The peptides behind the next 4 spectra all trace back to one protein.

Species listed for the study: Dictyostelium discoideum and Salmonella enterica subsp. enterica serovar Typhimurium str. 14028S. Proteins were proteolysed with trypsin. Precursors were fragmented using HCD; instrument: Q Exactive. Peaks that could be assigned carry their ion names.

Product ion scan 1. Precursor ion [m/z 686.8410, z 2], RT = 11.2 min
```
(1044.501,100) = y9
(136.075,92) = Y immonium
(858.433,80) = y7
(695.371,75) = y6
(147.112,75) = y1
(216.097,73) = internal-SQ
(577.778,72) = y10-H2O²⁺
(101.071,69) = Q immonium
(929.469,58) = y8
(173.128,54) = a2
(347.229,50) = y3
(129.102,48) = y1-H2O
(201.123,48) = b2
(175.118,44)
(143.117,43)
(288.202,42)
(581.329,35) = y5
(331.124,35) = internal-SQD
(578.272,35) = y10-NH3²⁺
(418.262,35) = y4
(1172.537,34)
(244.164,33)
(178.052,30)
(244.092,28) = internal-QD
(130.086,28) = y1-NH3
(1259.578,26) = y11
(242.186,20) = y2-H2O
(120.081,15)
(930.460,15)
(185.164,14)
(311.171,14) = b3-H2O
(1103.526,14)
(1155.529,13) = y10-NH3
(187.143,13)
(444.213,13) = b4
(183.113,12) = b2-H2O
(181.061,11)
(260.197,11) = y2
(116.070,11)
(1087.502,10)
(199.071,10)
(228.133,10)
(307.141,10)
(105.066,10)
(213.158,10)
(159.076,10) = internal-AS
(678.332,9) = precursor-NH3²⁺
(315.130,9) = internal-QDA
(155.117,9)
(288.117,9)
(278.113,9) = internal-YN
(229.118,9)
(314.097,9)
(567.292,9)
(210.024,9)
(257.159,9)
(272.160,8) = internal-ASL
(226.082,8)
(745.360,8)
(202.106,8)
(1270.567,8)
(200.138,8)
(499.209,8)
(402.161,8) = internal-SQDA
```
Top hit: LSQDAYNYASLK
Reliability: 99%

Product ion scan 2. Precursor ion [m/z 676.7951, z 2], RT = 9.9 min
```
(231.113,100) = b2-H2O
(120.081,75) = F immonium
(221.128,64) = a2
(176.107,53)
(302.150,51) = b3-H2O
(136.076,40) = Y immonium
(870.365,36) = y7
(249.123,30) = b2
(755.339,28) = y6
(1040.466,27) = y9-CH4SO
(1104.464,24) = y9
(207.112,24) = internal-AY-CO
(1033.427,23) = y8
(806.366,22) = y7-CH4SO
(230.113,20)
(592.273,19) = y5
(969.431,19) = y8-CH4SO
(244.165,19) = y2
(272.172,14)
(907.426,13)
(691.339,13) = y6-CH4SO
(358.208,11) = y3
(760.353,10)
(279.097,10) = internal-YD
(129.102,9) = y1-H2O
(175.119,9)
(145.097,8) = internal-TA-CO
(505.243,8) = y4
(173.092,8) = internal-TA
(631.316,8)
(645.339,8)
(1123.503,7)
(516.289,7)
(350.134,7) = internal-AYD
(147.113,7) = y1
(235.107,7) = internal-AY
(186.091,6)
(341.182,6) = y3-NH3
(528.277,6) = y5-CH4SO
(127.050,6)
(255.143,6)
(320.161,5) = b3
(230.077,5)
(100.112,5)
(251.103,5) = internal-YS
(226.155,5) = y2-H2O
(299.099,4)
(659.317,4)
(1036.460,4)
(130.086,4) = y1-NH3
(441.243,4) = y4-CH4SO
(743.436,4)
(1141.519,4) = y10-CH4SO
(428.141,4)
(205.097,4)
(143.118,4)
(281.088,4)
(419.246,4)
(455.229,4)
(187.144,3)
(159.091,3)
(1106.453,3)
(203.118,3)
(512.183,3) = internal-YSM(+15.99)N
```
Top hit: FTAYDYSM(+15.99)NPK
Reliability: 99%

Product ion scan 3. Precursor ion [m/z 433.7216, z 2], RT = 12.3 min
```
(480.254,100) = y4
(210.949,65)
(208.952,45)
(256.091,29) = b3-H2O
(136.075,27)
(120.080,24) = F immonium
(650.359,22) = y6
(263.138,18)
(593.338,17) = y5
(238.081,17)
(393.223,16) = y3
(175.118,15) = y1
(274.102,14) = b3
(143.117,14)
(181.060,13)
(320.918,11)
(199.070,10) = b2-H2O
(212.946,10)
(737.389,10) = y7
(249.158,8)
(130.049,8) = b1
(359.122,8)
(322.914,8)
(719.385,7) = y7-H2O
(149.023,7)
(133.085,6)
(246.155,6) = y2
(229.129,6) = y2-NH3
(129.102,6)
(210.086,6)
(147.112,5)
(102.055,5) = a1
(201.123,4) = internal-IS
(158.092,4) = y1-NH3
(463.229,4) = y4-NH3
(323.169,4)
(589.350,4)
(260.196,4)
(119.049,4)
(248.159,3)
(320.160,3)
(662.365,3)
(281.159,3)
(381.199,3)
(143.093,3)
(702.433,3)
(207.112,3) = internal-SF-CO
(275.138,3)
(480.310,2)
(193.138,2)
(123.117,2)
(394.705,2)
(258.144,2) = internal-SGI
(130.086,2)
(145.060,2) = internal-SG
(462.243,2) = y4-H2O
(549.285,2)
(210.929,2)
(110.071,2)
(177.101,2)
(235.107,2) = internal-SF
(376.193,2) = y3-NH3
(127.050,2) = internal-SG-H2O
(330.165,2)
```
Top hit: (+42.01)-SSGISFAR
Reliability: 99%

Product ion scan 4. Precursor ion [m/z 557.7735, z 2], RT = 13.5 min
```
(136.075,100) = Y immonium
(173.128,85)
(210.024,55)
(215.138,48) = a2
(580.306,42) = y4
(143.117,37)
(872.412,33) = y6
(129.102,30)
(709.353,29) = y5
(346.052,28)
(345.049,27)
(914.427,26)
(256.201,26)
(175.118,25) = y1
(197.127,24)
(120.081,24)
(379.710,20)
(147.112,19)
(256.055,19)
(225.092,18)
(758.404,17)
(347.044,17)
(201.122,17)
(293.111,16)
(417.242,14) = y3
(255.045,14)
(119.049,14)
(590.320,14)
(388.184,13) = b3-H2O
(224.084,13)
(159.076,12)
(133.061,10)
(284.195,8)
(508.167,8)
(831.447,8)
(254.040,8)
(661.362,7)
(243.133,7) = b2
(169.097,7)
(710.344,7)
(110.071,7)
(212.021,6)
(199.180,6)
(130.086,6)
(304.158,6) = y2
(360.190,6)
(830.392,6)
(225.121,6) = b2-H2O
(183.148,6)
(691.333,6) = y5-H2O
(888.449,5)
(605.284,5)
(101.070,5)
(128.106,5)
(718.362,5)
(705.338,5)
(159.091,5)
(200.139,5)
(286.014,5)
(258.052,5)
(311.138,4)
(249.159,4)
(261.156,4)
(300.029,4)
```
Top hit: ELYEYLER
Reliability: 99%

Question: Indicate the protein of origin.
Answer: Uncharacterized protein (DDB_G0291175, Q54F09, Dictyostelium discoideum).

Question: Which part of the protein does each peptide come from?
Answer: SSGISFAR (2-9), LSQDAYNYASLK (74-85), FTAYDYSMNPK (230-240), ELYEYLER (420-427).

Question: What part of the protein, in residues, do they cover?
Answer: 39/1033 residues (4%).